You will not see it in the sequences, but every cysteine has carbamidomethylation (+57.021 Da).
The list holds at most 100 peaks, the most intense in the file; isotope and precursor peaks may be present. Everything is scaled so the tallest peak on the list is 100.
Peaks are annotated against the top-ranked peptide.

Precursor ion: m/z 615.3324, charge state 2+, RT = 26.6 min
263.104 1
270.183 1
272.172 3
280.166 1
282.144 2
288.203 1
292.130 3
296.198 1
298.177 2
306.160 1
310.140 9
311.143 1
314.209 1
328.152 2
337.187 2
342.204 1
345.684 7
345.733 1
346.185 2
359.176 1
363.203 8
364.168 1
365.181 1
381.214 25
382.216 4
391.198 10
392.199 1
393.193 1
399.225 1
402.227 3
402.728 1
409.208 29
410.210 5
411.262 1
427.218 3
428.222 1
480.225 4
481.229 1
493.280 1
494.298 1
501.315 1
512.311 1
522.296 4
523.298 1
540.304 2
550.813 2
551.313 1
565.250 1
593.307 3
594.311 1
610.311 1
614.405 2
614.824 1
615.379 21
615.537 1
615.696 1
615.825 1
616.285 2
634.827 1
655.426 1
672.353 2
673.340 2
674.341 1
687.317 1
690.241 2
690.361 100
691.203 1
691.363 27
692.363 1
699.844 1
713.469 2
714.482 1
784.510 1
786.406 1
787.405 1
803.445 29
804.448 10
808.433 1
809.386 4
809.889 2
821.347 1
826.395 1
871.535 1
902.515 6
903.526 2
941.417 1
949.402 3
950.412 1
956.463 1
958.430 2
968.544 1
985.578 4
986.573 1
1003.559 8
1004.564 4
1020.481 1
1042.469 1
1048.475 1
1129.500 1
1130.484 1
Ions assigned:
306.160,y2 +MR
393.193,y3 +S
480.225,y4 +S
593.307,y5 +L
690.361,y6 +P
345.684,y6^2
803.445,y7 +L
402.227,y7^2
902.515,y8 +V
1003.559,y9 +T
550.813,y10^2 +P
328.152,b3 +EPT
427.218,b4 +V
540.304,b5 +L
672.353,y6-18
673.340,y6-17
493.280,y9-18^2
310.140,b3-18
409.208,b4-18
522.296,b5-18
399.225,a4
512.311,a5
280.166,int PTV-18
296.198,int TVL-18
298.177,int PTV
314.209,int TVL
411.262,int PTVL
311.143,b3-18 iso1
346.185,y6^2 iso1
402.728,y7^2 iso1
410.210,b4-18 iso1
428.222,b4 iso1
481.229,y4 iso1
523.298,b5-18 iso1
551.313,y10^2 iso1
594.311,y5 iso1
674.341,y6-17 iso1
691.363,y6 iso1
692.363,y6 iso2
804.448,y7 iso1
903.526,y8 iso1
1004.564,y9 iso1
What it could be:
1. EPTVLPLSSMR (0.99)
PTMs: none | Chemical formula: C53H92N14O17S | Matched intensity: 68% | Protein: Acetyltransferase component of pyruvate dehydrogenase complex (pdhC, Q1D8Y6) | Protein positions: 304-314 | Taxon: Myxococcus xanthus | Cleavage: one end was not made by the enzyme | Residues whose order the peaks leave open: M10-R11

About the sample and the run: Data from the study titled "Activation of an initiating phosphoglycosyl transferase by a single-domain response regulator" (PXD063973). Taxonomy: Myxococcus xanthus DK 1622. The enzyme used for digestion was trypsin. Recorded with HCD fragmentation (instrument: Orbitrap Exploris 480).